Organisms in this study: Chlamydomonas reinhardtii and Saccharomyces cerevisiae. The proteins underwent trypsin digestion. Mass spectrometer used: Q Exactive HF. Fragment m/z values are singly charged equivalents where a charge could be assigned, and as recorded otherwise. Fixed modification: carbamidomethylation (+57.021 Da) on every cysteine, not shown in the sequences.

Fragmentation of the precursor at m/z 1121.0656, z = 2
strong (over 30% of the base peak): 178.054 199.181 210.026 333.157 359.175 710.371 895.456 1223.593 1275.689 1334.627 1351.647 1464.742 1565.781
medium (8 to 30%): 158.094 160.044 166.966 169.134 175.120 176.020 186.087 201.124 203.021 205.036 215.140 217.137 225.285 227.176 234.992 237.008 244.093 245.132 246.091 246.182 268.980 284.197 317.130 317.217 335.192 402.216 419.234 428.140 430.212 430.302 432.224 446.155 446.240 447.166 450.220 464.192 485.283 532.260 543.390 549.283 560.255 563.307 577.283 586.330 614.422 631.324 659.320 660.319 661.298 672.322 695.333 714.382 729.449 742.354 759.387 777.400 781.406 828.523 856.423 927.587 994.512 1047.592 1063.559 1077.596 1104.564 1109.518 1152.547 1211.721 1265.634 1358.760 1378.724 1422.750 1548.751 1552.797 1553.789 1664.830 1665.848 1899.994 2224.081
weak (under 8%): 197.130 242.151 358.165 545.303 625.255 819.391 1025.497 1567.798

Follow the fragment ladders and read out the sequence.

The precursor appears at m/z 1121.0656 with charge 2+; its neutral mass is 2240.117 Da.

Here is the y series, read from the C-terminus and starting from water plus a proton (19.018):
y? 335.192: +316.174 = a stretch of undetermined residues
y? 450.220: +115.028 = D
y? 563.307: +113.087 = L/I
y? 710.371: +147.064 = F
y? 781.406: +71.035 = A
y? 895.456: +114.050 = N
y? 994.512: +99.056 = V
y? 1223.593: +229.081 = a gap (could be D + N, in either order)
y? 1351.647: +128.054 = Q
y? 1464.742: +113.095 = L/I
y? 1565.781: +101.039 = T
y? 1664.830: +99.049 = V
Step from the last y ion to MH+: 576.29 = a stretch of undetermined residues

b-ion ladder, read starting at the N-terminus, from a single proton (1.007):
b2 245.132: +244.125 = a gap (could be F + P, or L/I + M, in either order)
b3 359.175: +114.043 = N
b4 430.212: +71.037 = A
b5 577.283: +147.071 = F
b7 777.400: +200.117 = a gap (could be L/I + S, or T + V, in either order)

Result: [gap 244.125]NAFVTLQ[gap 229.081]VNAFLD[gap 316.174], incomplete where a mass is shown. L is written for L/I.

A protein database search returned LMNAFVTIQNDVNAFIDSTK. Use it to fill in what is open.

LM accounts for the 244.125 gap (calc. 244.125).
ND accounts for the 229.081 gap (calc. 229.070).
STK accounts for the 316.174 gap (calc. 316.175).
The peptide's calculated mass is 2240.115 Da.

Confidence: 99%
Annotated peaks:
* 335.19 = y3
* 450.22 = y4
* 563.31 = y5
* 710.37 = y6
* 781.41 = y7
* 895.46 = y8
* 994.51 = y9
* 1223.59 = y11
* 1351.65 = y12
* 1464.74 = y13
* 1565.78 = y14
* 1664.83 = y15
* 245.13 = b2
* 359.18 = b3
* 430.21 = b4
* 577.28 = b5
* 777.40 = b7
* 545.30 = y5-H2O
* 1334.63 = y12-NH3
* 1548.75 = y14-NH3
* 560.26 = b5-NH3
* 659.32 = b6-NH3
* 759.39 = b7-H2O
* 217.14 = a2
* 402.22 = a4
* 549.28 = a5
* 317.13 = internal MNA
* 333.16 = internal NAF
* 432.22 = internal NAFV
* 446.24 = internal NAFI
* 1665.85 = y15+i